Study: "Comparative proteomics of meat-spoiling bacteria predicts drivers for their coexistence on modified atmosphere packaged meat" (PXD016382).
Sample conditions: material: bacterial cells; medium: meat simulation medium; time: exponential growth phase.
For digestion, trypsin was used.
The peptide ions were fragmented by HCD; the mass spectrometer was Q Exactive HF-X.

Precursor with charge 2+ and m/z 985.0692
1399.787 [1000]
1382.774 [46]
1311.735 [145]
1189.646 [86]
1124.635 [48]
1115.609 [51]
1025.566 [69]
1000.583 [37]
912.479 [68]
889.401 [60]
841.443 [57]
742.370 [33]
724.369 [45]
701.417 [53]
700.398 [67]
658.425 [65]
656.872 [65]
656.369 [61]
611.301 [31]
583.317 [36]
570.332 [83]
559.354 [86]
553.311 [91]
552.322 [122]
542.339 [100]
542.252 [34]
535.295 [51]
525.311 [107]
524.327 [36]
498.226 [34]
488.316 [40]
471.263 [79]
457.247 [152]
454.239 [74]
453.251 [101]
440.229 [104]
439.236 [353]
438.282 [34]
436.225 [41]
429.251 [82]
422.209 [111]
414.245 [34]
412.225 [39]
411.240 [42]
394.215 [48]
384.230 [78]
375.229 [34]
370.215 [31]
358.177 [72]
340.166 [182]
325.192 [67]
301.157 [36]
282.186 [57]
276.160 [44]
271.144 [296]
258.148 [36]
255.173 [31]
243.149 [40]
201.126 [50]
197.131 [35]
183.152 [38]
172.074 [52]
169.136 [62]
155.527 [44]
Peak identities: y2 +EK 276.160, y3 +V 375.229, y4 +L 488.316, y5 +A 559.354, y6 +V 658.425, y11 1189.646, y13 +PI 1399.787, y13^2 700.398, b2 +IS 201.126, b4 +VN 414.245, b5 +G 471.263, b6 +V 570.332, y2-18 258.148, y13-17 1382.774, b3-18 282.186, b5-18 453.251, b5-17 454.239, b6-18 552.322, b6-17 553.311, a6 542.339, internal-VNG 271.144, internal-SVN 301.157, internal-SVNG 358.177, internal-VNGV 370.215, internal-PISDE 542.252
Putative peptide: ISVNGVPISDESIVALVEK
Match confidence: fairly confident, 90%
Modified residues: none; Molecular formula: C87H149N21O30; Calculated mass: 1968.0779 Da; Mass error: +23.3 ppm; Bond coverage: 10 of 18; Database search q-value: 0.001; Precursor neutral mass: 1968.124 Da